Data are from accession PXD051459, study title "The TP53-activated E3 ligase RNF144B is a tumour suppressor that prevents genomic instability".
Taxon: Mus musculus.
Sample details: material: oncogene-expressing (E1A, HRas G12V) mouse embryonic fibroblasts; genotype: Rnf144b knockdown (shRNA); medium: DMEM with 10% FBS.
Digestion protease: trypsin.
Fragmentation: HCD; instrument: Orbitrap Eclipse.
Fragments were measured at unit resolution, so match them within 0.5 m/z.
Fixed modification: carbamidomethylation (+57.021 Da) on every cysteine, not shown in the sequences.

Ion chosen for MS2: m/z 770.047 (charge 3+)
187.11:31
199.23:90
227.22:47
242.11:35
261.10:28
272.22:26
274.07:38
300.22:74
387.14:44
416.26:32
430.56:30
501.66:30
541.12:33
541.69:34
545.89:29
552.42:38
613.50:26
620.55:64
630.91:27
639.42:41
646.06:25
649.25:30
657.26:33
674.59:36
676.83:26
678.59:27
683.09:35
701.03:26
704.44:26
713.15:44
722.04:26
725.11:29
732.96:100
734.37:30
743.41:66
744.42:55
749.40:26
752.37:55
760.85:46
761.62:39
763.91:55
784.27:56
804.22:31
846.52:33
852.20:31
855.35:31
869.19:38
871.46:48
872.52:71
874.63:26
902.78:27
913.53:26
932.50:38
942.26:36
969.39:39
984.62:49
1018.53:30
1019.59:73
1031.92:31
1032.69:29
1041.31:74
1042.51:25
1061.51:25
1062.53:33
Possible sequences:
* MELDLELPAGASPAEGGGPGGGGLR 0.90
PTMs: none
Elemental formula: C97H158N28O35S
Monoisotopic mass: 2307.1165 Da
Explained intensity: 16%
Backbone bonds with an ion: 9 of 24
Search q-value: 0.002
Protein match: P2R1A-PPP2R2A-interacting phosphatase regulator 1 (Pabir1, Q9DB52)
Position in protein: 6-30
Measured neutral mass: 2307.119 Da
Order not shown by the fragments: M1-E2, L3-L7, P8-A9, A11-S12, P19-R25
Marked peaks:
187.11:31 "n/a"
199.23:90 "n/a"
227.22:47 "n/a"
242.11:35 "n/a"
261.10:28 "b2"
272.22:26 "n/a"
274.07:38 "n/a"
300.22:74 "n/a"
387.14:44 "n/a"
416.26:32 "n/a"
430.56:30 "n/a"
501.66:30 "n/a"
541.12:33 "n/a"
541.69:34 "y13^2"
545.89:29 "n/a"
552.42:38 "n/a"
613.50:26 "y7"
620.55:64 "y15^2"
630.91:27 "n/a"
639.42:41 "n/a"
646.06:25 "n/a"
649.25:30 "y16^2"
657.26:33 "n/a"
674.59:36 "n/a"
676.83:26 "n/a"
678.59:27 "n/a"
683.09:35 "n/a"
701.03:26 "n/a"
704.44:26 "n/a"
713.15:44 "n/a"
722.04:26 "n/a"
725.11:29 "n/a"
732.96:100 "y18^2"
734.37:30 "n/a"
743.41:66 "n/a"
744.42:55 "n/a"
749.40:26 "n/a"
752.37:55 "n/a"
760.85:46 "n/a"
761.62:39 "n/a"
763.91:55 "n/a"
784.27:56 "y10"
804.22:31 "n/a"
846.52:33 "n/a"
852.20:31 "n/a"
855.35:31 "n/a"
869.19:38 "n/a"
871.46:48 "n/a"
872.52:71 "n/a"
874.63:26 "n/a"
902.78:27 "n/a"
913.53:26 "y11"
932.50:38 "n/a"
942.26:36 "n/a"
969.39:39 "n/a"
984.62:49 "y12"
1018.53:30 "n/a"
1019.59:73 "n/a"
1031.92:31 "n/a"
1032.69:29 "n/a"
1041.31:74 "n/a"
1042.51:25 "n/a"
1061.51:25 "n/a"
1062.53:33 "n/a"